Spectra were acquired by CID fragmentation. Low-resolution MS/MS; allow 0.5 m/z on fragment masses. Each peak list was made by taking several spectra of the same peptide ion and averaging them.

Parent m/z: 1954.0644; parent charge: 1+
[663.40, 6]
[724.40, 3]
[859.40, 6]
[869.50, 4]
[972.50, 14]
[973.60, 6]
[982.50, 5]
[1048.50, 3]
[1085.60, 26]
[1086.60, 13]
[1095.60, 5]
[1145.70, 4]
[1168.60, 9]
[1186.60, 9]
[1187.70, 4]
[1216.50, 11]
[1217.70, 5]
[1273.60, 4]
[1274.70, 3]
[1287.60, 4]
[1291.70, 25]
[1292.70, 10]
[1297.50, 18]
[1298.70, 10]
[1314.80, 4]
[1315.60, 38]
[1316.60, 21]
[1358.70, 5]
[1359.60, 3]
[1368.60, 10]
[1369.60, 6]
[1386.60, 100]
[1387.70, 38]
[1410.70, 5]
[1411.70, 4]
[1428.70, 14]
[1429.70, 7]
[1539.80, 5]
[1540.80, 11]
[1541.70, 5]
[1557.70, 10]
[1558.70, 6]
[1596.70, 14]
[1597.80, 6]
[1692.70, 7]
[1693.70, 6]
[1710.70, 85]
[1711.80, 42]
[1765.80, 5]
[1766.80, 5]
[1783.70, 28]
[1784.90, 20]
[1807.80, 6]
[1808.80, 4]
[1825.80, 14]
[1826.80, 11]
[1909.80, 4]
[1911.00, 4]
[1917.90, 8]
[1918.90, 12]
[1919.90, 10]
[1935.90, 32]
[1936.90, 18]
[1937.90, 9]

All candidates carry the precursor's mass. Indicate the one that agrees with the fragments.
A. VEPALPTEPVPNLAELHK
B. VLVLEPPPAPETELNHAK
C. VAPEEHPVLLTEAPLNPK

C.

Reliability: 0.99
Fragment assignments:
| m/z | ion |
|---|---|
| 972.50 | b9 |
| 973.60 | b9 isotope |
| 1085.60 | b10 |
| 1086.60 | b10 isotope |
| 1168.60 | b11-H2O |
| 1186.60 | b11 |
| 1187.70 | b11 isotope |
| 1291.70 | y12 |
| 1292.70 | y12 isotope |
| 1297.50 | b12-H2O |
| 1298.70 | b12-H2O isotope |
| 1315.60 | b12 |
| 1316.60 | b12 isotope |
| 1368.60 | b13-H2O |
| 1369.60 | b13-H2O isotope |
| 1386.60 | b13 |
| 1387.70 | b13 isotope |
| 1428.70 | y13 |
| 1429.70 | y13 isotope |
| 1540.80 | y14-NH3 |
| 1541.70 | y14-NH3 isotope |
| 1557.70 | y14 |
| 1558.70 | y14 isotope |
| 1596.70 | b15 |
| 1597.80 | b15 isotope |
| 1692.70 | b16-H2O |
| 1693.70 | b16-H2O isotope |
| 1710.70 | b16 |
| 1711.80 | b16 isotope |
| 1783.70 | y16 |
| 1935.90 | parent-H2O |